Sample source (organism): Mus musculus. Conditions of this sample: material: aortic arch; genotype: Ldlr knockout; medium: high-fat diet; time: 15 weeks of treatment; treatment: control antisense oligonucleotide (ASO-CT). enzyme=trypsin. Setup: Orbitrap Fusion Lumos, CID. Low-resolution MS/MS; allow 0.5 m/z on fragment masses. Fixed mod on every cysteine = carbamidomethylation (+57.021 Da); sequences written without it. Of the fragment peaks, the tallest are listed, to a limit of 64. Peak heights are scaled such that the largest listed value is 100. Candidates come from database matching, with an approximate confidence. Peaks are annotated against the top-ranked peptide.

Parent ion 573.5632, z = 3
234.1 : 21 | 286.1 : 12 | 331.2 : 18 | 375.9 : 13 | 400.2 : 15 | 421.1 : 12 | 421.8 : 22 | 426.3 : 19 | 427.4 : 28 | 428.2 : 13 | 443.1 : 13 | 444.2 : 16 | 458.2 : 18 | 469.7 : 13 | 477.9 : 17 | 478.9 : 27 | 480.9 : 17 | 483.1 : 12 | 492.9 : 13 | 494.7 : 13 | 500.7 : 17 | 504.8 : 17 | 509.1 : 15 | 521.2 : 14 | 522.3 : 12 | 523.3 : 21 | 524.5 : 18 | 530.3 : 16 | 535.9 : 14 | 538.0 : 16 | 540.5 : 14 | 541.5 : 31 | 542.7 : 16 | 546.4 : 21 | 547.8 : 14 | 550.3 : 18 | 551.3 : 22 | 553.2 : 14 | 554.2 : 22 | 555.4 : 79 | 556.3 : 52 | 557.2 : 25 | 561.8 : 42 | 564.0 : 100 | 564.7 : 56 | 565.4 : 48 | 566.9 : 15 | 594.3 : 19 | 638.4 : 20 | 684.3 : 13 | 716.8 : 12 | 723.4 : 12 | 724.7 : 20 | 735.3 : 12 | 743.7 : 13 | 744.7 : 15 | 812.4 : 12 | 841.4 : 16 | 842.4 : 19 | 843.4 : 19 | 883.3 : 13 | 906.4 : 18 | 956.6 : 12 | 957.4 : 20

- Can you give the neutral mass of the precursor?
  The calculation (m/z − 1.00728) × 3 returns 1717.668 Da.

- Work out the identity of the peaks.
  523.3 -> y4, 594.3 -> y5 +A, 723.4 -> y6 +E, 883.3 -> y7 +C, 492.9 -> y8^2 +T, 638.4 -> y11^2 +GAY, 444.2 -> b4, 735.3 -> b7 +GAY, 565.4 -> y9-18^2, 483.1 -> b5-18, 554.2 -> b6-18 or b10-18^2

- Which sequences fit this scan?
  EADQGAYTCEAM(+15.99)NSR
Match probability: 0.99

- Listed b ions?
  b4 and b7.